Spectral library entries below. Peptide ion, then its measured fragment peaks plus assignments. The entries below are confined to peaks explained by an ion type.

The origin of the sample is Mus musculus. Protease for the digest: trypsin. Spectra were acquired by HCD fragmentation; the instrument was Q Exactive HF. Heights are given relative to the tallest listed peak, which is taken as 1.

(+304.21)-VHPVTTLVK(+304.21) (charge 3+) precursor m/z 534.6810
110.072 (0.286) <immonium H>
169.134 (0.350) <PV-CO internal>
197.129 (0.084) <PV internal>
271.175 (0.262) <b2^2>
280.166 (0.080) <PVT-H2O internal>
298.177 (0.085) <PVT internal>
305.215 (0.111) <whole tag>
319.702 (0.093) <b3^2>
369.236 (0.172) <b4^2>
376.289 (0.107) <a1>
399.225 (0.040) <PVTT internal>
404.284 (0.597) <b1>
410.755 (0.156) <b5-H2O^2>
419.760 (0.031) <b5^2>
451.321 (0.495) <y1>
461.279 (0.085) <b6-H2O^2>
513.349 (0.187) <a2>
541.344 (1.000) <b2>
550.390 (0.418) <y2>
663.475 (0.139) <y3>
764.523 (0.099) <y4>
865.571 (0.154) <y5>
Confidence: 99%

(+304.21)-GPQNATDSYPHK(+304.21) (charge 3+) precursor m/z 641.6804
110.072 (0.173) <immonium H>
136.076 (0.547) <immonium Y>
207.125 (0.127) <PH-CO internal>
226.120 (0.063) <PQ internal>
235.120 (0.342) <PH internal>
294.694 (0.686) <y2^2>
305.215 (0.122) <whole tag>
343.221 (0.404) <y3^2>
362.237 (0.371) <b1>
451.322 (1.000) <y1>
559.355 (0.058) <a3>
587.351 (0.443) <b3>
588.383 (0.377) <y2>
685.436 (0.802) <y3>
701.395 (0.377) <b4>
772.433 (0.200) <b5>
873.480 (0.095) <b6>
988.508 (0.292) <b7>
1047.545 (0.054) <a8>
1057.528 (0.146) <b8-H2O>
1075.542 (0.156) <b8>
1220.591 (0.071) <b9-H2O>
Confidence: 90%